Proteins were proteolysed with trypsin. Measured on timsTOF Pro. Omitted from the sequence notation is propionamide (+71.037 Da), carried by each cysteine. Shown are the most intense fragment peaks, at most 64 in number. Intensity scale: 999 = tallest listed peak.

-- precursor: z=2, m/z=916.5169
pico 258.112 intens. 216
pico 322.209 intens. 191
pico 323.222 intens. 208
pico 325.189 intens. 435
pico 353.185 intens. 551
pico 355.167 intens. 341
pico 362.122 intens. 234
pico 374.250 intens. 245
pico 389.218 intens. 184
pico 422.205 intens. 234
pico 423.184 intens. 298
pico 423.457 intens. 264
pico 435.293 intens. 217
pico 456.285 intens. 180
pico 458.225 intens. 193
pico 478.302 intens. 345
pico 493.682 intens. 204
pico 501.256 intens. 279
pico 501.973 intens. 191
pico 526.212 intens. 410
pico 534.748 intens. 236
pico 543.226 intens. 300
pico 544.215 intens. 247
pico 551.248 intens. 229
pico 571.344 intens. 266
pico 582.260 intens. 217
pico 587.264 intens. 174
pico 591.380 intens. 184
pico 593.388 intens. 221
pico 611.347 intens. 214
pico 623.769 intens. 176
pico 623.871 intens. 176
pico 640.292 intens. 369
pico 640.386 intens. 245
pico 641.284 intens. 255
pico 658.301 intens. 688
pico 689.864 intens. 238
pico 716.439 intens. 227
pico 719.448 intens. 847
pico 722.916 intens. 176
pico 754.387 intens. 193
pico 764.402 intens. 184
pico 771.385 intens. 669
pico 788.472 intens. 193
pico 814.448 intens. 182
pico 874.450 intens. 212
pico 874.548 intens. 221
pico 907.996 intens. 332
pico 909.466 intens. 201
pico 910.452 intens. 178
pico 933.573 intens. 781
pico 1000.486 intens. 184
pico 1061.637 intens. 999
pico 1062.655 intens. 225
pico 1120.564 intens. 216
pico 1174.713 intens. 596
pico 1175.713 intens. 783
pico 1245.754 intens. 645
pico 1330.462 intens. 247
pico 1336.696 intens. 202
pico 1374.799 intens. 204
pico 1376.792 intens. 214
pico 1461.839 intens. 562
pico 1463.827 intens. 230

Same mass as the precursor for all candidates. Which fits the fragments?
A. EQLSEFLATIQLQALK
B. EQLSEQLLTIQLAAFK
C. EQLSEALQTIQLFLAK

Answer: C, EQLSEALQTIQLFLAK.

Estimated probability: 0.99
Peak identities: b2 (258.112), b3-H2O (353.185), internal QLF (389.218), b4 (458.225), y4 (478.302), b5 (587.264), y5 (591.380), b6-H2O (640.292), b6-NH3 (641.284), b6 (658.301), y6 (719.448), y13-NH3++ (722.916), b7 (771.385), prec-NH3++ (907.996), y8 (933.573), b9 (1000.486), y9 (1061.637), y10 (1174.713), y10 M+1 (1175.713), y11 (1245.754), b12-H2O (1336.696), y12 (1374.799), y13 (1461.839)